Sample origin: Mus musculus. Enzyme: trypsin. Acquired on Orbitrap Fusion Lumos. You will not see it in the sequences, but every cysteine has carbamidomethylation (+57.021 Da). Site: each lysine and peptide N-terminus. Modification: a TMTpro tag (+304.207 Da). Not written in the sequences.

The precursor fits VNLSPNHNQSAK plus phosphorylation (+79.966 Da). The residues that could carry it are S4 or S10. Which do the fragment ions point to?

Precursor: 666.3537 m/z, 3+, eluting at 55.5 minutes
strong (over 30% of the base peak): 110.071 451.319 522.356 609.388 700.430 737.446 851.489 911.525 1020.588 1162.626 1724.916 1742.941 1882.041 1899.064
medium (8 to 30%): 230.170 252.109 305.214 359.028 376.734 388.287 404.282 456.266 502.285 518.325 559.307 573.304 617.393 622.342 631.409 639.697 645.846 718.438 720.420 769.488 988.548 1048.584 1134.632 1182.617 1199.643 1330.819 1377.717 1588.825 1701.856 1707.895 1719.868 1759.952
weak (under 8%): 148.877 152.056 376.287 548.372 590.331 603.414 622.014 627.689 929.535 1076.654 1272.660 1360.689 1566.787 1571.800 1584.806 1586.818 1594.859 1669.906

So it is S4: VNLS[+79.9663]PNHNQSAK. Compatible with y3 at 609.388, y4 at 737.446 and y5 at 851.489: S4. Not compatible: S10.

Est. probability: 0.99
Ion assignments:
m/z 110.071: imm(H)
m/z 252.109: internal NH
m/z 305.214: tag ion
m/z 376.287: a1
m/z 404.282: b1
m/z 451.319: y1
m/z 518.325: b2
m/z 522.356: y2
m/z 603.414: a3
m/z 609.388: y3
m/z 631.409: b3
m/z 645.846: b9-98^2+
m/z 700.430: b4-98
m/z 720.420: y4-17
m/z 737.446: y4
m/z 851.489: y5
m/z 911.525: b6-98
m/z 988.548: y6
m/z 1048.584: b7-98
m/z 1162.626: b8-98
m/z 1182.617: y8-17
m/z 1199.643: y8
m/z 1377.717: b10-98